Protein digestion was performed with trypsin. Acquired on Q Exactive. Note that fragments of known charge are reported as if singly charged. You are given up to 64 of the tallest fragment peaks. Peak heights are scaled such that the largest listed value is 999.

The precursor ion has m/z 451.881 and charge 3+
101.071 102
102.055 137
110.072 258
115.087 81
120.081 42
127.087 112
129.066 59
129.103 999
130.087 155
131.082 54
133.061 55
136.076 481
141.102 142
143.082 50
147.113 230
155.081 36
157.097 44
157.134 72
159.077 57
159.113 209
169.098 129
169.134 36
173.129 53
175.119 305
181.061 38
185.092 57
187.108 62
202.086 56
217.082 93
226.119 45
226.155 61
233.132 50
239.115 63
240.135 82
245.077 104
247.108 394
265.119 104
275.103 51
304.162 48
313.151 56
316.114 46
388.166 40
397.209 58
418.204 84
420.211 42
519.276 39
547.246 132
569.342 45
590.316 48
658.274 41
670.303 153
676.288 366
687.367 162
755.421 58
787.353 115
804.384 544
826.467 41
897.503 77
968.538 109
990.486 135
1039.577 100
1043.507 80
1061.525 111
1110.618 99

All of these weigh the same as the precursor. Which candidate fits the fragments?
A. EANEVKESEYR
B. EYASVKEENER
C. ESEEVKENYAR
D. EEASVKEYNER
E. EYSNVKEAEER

B fits best. Number of matched b and y ions: 1 for A, 8 for B, 2 for C, 3 for D and 3 for E.

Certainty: almost certain, 99%
Marked peaks:
a1	102.055
imm Y	136.076
y1	175.119
a2	265.119
b2-H2O	275.103
y2	304.162
y3	418.204
y4	547.246
y5-H2O	658.274
y5	676.288
y6-NH3	787.353
y6	804.384
y8	990.486
y9-H2O	1043.507
y9	1061.525